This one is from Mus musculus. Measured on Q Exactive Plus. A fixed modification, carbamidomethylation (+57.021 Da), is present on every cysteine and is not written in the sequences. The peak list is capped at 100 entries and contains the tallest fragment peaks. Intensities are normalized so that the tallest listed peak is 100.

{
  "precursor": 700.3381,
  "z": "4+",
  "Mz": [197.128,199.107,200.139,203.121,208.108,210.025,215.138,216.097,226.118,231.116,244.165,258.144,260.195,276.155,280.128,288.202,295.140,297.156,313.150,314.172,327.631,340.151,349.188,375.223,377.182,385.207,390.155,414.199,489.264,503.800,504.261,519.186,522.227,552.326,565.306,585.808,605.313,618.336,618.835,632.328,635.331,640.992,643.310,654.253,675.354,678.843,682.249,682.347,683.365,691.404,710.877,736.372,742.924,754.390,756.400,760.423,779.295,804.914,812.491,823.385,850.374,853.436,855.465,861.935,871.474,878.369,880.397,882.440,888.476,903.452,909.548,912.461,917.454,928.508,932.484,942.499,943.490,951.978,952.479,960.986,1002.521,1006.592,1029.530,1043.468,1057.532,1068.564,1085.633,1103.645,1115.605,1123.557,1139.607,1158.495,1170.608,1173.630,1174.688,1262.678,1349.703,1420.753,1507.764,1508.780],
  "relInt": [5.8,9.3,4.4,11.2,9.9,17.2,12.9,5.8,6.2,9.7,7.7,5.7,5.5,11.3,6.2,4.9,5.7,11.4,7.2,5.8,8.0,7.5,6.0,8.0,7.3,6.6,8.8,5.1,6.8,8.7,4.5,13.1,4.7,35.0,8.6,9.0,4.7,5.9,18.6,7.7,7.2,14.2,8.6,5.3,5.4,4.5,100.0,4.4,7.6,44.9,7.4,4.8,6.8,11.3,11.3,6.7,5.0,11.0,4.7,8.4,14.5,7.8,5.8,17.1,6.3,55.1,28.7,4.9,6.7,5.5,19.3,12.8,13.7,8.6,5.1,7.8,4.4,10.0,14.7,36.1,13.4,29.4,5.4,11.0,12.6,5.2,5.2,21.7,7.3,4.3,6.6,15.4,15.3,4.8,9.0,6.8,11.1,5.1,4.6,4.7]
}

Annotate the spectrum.
mz,ion
197.13,int PV
199.11,int PT
216.10,int TN
226.12,b2-H2O
258.14,y2-H2O
276.16,y2
295.14,int PTN-H2O
313.15,int PTN
375.22,y3
390.16,b6(2+)
414.20,int PTNT
504.26,y4
519.19,b4
632.33,y5
640.99,y17(3+)
654.25,a5
675.35,y11(2+)
682.25,b5
710.88,y12(2+)
754.39,y13(2+)
760.42,y6
779.30,b6
804.91,y14(2+)
850.37,a7
861.94,y15(2+)
878.37,b7
888.48,y7
903.45,y16-H2O(2+)
912.46,y16(2+)
951.98,y17-H2O(2+)
952.48,y17-NH3(2+)
960.99,y17(2+)
1002.52,y8
1115.61,y9
1262.68,y10
1349.70,y11
1420.75,y12
1507.76,y13
1508.78,y13+i

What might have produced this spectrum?
KDDCYPVPTNTSASFLNQKQEVEK, probability 99%

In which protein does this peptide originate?
Tetratricopeptide repeat protein 14 (Ttc14, Q9CSP9), residues 532 to 555.